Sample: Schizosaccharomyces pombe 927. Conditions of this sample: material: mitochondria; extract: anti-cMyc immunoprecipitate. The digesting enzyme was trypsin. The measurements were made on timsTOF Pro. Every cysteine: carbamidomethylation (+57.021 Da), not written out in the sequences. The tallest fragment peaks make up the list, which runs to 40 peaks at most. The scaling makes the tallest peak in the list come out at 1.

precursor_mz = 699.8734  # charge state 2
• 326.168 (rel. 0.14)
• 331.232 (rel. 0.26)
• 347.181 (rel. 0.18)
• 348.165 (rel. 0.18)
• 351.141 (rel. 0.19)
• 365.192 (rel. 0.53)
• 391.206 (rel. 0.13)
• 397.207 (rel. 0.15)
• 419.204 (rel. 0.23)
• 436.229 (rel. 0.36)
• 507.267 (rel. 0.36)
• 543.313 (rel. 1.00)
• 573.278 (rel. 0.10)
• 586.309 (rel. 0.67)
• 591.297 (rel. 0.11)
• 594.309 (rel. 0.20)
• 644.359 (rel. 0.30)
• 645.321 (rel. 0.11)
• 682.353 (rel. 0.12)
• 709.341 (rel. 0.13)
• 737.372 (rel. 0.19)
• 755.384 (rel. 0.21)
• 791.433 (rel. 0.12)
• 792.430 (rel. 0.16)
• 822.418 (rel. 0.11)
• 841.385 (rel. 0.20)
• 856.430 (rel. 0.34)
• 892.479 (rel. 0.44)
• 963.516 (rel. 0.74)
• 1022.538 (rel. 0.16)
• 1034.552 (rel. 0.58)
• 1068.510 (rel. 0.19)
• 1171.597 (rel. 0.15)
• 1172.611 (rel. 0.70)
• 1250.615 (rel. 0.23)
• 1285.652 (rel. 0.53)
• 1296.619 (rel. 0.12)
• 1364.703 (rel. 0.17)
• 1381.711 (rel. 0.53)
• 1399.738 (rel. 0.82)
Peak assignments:
  326.168 int PDL
  331.232 y(3)
  347.181 b(3)-H2O
  348.165 b(3)-NH3
  365.192 b(3)
  397.207 int PDLA
  419.204 b(4)-NH3
  436.229 b(4)
  507.267 b(5)
  543.313 y(5)
  586.309 y(11)++
  591.297 b(11)++
  644.359 y(6)
  737.372 b(7)-H2O
  755.384 b(7)
  791.433 y(7)
  856.430 b(8)
  892.479 y(8)
  963.516 y(9)
  1034.552 y(10)
  1068.510 b(10)
  1171.597 y(11)
  1285.652 y(12)
Assignment: INHAATFTPDLAK (very strong)
Molecular formula: C63H99N17O19
Precursor mass error: +1.4 ppm
Backbone bonds with an ion: 10 of 12
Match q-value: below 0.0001
From protein: Probable sphingolipid long chain base-responsive protein pil1 (pil1, O74960)
Species: Schizosaccharomyces pombe
Measured neutral mass: 1397.732 Da